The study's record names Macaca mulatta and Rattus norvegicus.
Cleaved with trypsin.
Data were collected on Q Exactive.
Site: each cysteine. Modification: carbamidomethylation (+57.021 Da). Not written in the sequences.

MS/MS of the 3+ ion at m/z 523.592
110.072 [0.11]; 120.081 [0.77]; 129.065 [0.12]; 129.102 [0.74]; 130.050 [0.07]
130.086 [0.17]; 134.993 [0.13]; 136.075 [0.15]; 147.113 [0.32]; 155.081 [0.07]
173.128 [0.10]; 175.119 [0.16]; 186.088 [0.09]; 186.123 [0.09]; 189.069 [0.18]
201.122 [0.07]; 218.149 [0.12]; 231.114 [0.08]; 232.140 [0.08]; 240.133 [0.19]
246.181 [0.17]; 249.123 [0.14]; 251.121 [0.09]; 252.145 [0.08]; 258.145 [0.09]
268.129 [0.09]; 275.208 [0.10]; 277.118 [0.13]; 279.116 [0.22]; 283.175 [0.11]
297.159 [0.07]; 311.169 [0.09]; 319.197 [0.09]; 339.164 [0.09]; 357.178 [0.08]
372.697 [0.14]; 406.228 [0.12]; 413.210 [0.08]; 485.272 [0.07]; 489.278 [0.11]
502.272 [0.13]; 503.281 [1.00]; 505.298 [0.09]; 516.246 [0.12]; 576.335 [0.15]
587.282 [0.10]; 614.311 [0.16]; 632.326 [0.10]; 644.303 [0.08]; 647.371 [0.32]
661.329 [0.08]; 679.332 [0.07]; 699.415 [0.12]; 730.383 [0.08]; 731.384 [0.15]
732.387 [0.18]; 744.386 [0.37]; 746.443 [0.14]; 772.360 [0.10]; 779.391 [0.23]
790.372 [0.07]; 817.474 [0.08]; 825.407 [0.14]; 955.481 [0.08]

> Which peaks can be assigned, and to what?
y1 147.113; y2 218.149; y3 319.197; y4 406.228; y5 503.281; y5++ 252.145; y6 632.326; y7 779.391; b2 258.145; b7 790.372; y1-H2O 129.102; y1-NH3 130.086; y2-NH3 201.122; y5-H2O 485.272; y6-H2O 614.311; b2-H2O 240.133; b4-H2O 516.246; b5-H2O 587.282; b6-H2O 644.303; b7-H2O 772.360; int(AG) 129.065; int(GQ) 186.088; int(FE-CO) 249.123; int(FE) 277.118; int(PSTA) 357.178; imm(F) 120.081

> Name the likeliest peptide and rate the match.
* EKFEAGQFEPSTAK - 99%

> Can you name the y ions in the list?
y1, y2, y3, y4, y5, y6 and y7.

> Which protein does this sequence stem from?
Cytochrome c oxidase assembly factor 6 homolog (EGK_02123, A0A8J8YG66, Macaca mulatta), residues 139 to 152.

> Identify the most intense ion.
At m/z 503.281: y5, corresponding to the last 5 residues (PSTAK), charge 1+.

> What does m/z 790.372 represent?
The peak at m/z 790.372 is b7: the first 7 residues (EKFEAGQ), charge 1+.